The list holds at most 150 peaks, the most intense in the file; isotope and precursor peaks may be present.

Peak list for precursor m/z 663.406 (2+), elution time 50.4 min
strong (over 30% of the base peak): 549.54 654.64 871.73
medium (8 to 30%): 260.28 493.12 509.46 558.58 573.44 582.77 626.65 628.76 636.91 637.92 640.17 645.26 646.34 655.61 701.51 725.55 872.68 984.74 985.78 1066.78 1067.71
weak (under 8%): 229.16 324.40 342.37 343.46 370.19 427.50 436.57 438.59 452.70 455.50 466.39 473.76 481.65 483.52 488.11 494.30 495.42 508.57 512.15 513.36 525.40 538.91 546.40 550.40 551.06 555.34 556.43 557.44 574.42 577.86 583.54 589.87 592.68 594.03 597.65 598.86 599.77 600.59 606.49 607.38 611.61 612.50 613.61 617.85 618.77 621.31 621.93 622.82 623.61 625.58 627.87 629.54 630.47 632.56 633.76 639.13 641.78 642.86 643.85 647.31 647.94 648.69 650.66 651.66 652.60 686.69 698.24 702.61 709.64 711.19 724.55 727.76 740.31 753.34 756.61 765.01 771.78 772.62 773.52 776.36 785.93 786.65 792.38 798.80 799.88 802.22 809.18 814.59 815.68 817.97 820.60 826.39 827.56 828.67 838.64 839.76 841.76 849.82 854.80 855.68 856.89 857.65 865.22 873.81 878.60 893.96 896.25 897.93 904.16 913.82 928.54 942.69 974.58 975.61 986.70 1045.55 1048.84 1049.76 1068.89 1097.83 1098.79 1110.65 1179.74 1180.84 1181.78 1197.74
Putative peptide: EVLLGLKPSEIK
How sure: confident, 99%
Lower-ranked matches: none close
Mods: none
Protein: Rho guanine nucleotide exchange factor 12 (Arhgef12, Q8R4H2)
Position in protein: 776-787
Species: Mus musculus
Fragment matches: y2 +IK (260.28) | y5 +PSE (573.44) | y6 +K (701.51) | y7 +L (814.59) | y8 +G (871.73) | y9 +L (984.74) | y9^2+ (493.12) | y10 +L (1097.83) | y10^2+ (549.54) | b2 +EV (229.16) | b6 (625.58) | b10 (1066.78) | parent-18^2+ (654.64) | y5 iso1 (574.42) | y6 iso1 (702.61) | y8 iso1 (872.68) | b10 iso1 (1067.71) | y10 iso1 (1098.79)

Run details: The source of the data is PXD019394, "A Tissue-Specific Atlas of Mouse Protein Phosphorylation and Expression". The sample was prepared from Mus musculus. Enzyme: trypsin. Precursors were fragmented using CID; instrument: LTQ Orbitrap. The fragment scans are low resolution (about ±0.5 m/z).